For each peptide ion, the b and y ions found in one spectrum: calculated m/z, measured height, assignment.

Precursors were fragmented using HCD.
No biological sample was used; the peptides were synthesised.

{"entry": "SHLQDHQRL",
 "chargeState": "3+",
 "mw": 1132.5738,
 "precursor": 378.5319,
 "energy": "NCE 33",
 "mz_array": [132.10, 225.10, 277.16, 288.20, 334.68, 338.18, 398.71, 416.26, 455.25, 466.24, 523.78, 553.32, 581.27, 668.35, 796.41, 909.49],
 "intensity_array": [31, 999, 249, 161, 72, 221, 229, 782, 205, 63, 42, 559, 65, 462, 269, 52],
 "ion": ["y1+", "b2+", "y4++", "y2+", "y5++", "b3+", "y6++", "y3+", "y7++", "b4+", "y8++", "y4+", "b5+", "y5+", "y6+", "y7+"]}

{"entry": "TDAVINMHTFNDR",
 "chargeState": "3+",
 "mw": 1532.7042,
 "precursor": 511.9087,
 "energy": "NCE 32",
 "mz_array": [175.12, 217.08, 288.12, 387.19, 395.19, 404.19, 460.71, 517.73, 551.26, 565.77, 574.27, 623.80, 652.30, 659.32, 716.84, 789.36, 920.40, 1034.45, 1147.53],
 "intensity_array": [610, 999, 470, 29, 303, 58, 124, 631, 250, 182, 978, 369, 686, 662, 252, 639, 275, 511, 208],
 "ion": ["y1+", "b2+", "b3+", "b4+", "y6++", "y3+", "y7++", "y8++", "y4+", "b10++", "y9++", "y10++", "y5+", "y11++", "y12++", "y6+", "y7+", "y8+", "y9+"]}

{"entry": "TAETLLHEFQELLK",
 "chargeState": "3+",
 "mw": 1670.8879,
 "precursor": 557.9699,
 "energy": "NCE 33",
 "mz_array": [147.11, 173.09, 187.14, 260.20, 302.13, 373.28, 403.18, 502.32, 522.28, 578.82, 630.38, 635.36, 685.89, 750.41, 777.45, 785.93, 906.49, 1043.55, 1156.64, 1269.72],
 "intensity_array": [231, 699, 52, 177, 103, 85, 12, 52, 372, 246, 57, 147, 439, 999, 163, 474, 214, 255, 82, 16],
 "ion": ["y1+", "b2+", "y3++", "y2+", "b3+", "y3+", "b4+", "y4+", "y8++", "y9++", "y5+", "y10++", "y11++", "y12++", "y6+", "y13++", "y7+", "y8+", "y9+", "y10+"]}

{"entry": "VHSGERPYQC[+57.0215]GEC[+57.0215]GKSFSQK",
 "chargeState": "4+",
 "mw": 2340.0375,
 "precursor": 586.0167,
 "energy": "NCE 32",
 "mz_array": [147.11, 237.13, 362.20, 471.23, 596.30, 644.28, 673.30, 700.80, 702.31, 748.00, 780.82, 781.42, 809.33, 941.45, 1287.55],
 "intensity_array": [146, 513, 42, 114, 127, 52, 129, 54, 999, 93, 60, 62, 60, 56, 47],
 "ion": ["y1+", "b2+", "y3+", "y8++", "y5+", "y11++", "y17+++", "b12++", "y18+++", "y19+++", "b13++", "y7+", "b14++", "y8+", "y11+"]}

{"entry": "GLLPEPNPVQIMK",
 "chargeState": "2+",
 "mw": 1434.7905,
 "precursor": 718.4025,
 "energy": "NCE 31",
 "mz_array": [147.11, 171.11, 278.15, 284.20, 358.21, 381.25, 391.24, 415.23, 463.76, 510.29, 519.30, 528.28, 576.81, 618.36, 633.35, 715.42, 829.46, 926.51, 1055.56, 1152.61, 1265.69],
 "intensity_array": [45, 216, 52, 93, 10, 12, 29, 9, 514, 7, 67, 11, 221, 10, 110, 369, 59, 999, 71, 676, 16],
 "ion": ["y1+", "b2+", "y2+", "b3+", "y6++", "b4+", "y3+", "y7++", "y8++", "b5+", "y4+", "y9++", "y10++", "y5+", "y11++", "y6+", "y7+", "y8+", "y9+", "y10+", "y11+"]}

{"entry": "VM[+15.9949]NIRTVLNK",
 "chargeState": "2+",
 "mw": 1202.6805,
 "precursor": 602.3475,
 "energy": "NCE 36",
 "mz_array": [147.11, 261.16, 366.20, 374.24, 830.46, 943.54, 957.58, 1057.58],
 "intensity_array": [999, 777, 131, 145, 190, 472, 225, 179],
 "ion": ["y1+", "y2+", "b6++", "y3+", "b7+", "b8+", "y8+", "b9+"]}

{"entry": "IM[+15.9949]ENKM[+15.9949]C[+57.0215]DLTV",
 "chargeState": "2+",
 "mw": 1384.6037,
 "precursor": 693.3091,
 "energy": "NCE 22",
 "mz_array": [118.09, 219.13, 261.13, 332.22, 390.17, 390.17, 447.24, 470.19, 504.21, 527.70, 584.25, 607.28, 632.31, 634.77, 636.77, 754.31, 779.34, 882.41, 939.37, 996.45, 1054.40, 1125.49, 1167.48, 1268.53, 1272.53],
 "intensity_array": [10, 447, 155, 39, 47, 47, 11, 10, 30, 271, 489, 20, 29, 999, 61, 18, 35, 20, 33, 34, 96, 146, 292, 6, 10],
 "ion": ["y1+", "y2+", "b2+", "y3+", "b3+", "b6++", "y4+", "b7++", "b4+", "b8++", "b9++", "y5+", "b5+", "b10++", "y10++", "y6+", "b6+", "y7+", "b7+", "y8+", "b8+", "y9+", "b9+", "b10+", "y10+"]}

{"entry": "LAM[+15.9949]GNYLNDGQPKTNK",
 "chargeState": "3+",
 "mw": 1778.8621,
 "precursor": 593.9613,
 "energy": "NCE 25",
 "mz_array": [147.11, 185.13, 261.16, 294.18, 332.16, 362.20, 386.72, 444.23, 501.25, 503.23, 557.80, 587.35, 639.33, 666.29, 696.35, 724.86, 772.43, 798.38, 833.90, 1001.50],
 "intensity_array": [113, 310, 57, 54, 159, 58, 113, 52, 138, 55, 185, 317, 209, 122, 108, 903, 101, 999, 363, 86],
 "ion": ["y1+", "b2+", "y2+", "y5++", "b3+", "y3+", "y7++", "y8++", "y9++", "b5+", "y10++", "y5+", "y11++", "b6+", "y12++", "y13++", "y7+", "y14++", "y15++", "y9+"]}

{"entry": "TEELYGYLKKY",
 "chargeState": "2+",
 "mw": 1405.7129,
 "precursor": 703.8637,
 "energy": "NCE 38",
 "mz_array": [182.08, 231.10, 310.18, 360.14, 386.22, 438.27, 467.76, 473.22, 551.36, 714.42, 771.44, 934.50, 1047.59, 1176.63],
 "intensity_array": [34, 999, 259, 560, 7, 233, 10, 55, 75, 28, 121, 110, 49, 51],
 "ion": ["y1+", "b2+", "y2+", "b3+", "y6++", "y3+", "y7++", "b4+", "y4+", "y5+", "y6+", "y7+", "y8+", "y9+"]}

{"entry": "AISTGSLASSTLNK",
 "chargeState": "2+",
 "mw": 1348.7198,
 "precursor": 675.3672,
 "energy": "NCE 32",
 "mz_array": [147.11, 185.13, 261.16, 272.16, 373.21, 374.24, 430.23, 460.76, 475.29, 489.27, 517.26, 539.79, 562.32, 583.31, 630.35, 639.85, 649.35, 701.38, 720.39, 788.41, 833.47, 920.50, 977.53, 1078.57, 1165.61, 1278.69],
 "intensity_array": [95, 999, 390, 240, 19, 178, 57, 4, 210, 40, 84, 18, 280, 20, 20, 7, 728, 13, 962, 4, 331, 282, 676, 328, 892, 6],
 "ion": ["y1+", "b2+", "y2+", "b3+", "b4+", "y3+", "b5+", "y9++", "y4+", "y10++", "b6+", "y11++", "y5+", "y12++", "b7+", "y13++", "y6+", "b8+", "y7+", "b9+", "y8+", "y9+", "y10+", "y11+", "y12+", "y13+"]}

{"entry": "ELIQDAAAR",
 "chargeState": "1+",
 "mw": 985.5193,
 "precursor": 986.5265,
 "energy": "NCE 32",
 "mz_array": [175.12, 243.13, 246.16, 317.19, 356.22, 388.23, 503.26, 599.30, 631.32, 670.34, 741.38, 744.40, 812.41, 857.48],
 "intensity_array": [353, 155, 42, 67, 49, 999, 76, 43, 50, 97, 32, 32, 32, 153],
 "ion": ["y1+", "b2+", "y2+", "y3+", "b3+", "y4+", "y5+", "b5+", "y6+", "b6+", "b7+", "y7+", "b8+", "y8+"]}

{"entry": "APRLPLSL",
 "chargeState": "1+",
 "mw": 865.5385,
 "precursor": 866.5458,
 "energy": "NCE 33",
 "mz_array": [169.10, 219.13, 325.20, 429.27, 438.28, 535.34, 542.35, 648.42, 698.46, 735.45, 795.51],
 "intensity_array": [56, 125, 999, 652, 570, 46, 120, 130, 432, 282, 86],
 "ion": ["b2+", "y2+", "b3+", "y4+", "b4+", "b5+", "y5+", "b6+", "y6+", "b7+", "y7+"]}

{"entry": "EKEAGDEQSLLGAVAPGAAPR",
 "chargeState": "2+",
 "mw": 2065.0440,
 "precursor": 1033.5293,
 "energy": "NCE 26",
 "mz_array": [175.12, 258.14, 272.17, 343.21, 387.19, 414.25, 458.22, 471.27, 515.25, 568.32, 630.27, 639.36, 738.43, 759.32, 809.46, 840.44, 866.48, 887.37, 904.96, 969.01, 974.41, 979.57, 1087.49, 1092.65, 1179.68, 1200.57, 1257.60, 1307.74, 1328.63, 1427.70, 1436.79, 1498.74, 1551.81, 1608.83, 1652.81, 1679.87, 1723.85, 1794.89, 1808.91],
 "intensity_array": [21, 37, 190, 103, 96, 20, 52, 54, 12, 999, 191, 705, 238, 64, 144, 16, 816, 109, 58, 123, 55, 492, 160, 181, 302, 289, 68, 187, 126, 305, 275, 380, 67, 192, 13, 138, 41, 72, 51],
 "ion": ["y1+", "b2+", "y2+", "y3+", "b3+", "y4+", "b4+", "y5+", "b5+", "y6+", "b6+", "y7+", "y8+", "b7+", "y9+", "y18++", "y10+", "b8+", "y19++", "y20++", "b9+", "y11+", "b10+", "y12+", "y13+", "b11+", "b12+", "y14+", "b13+", "b14+", "y15+", "b15+", "y16+", "y17+", "b17+", "y18+", "b18+", "b19+", "y19+"]}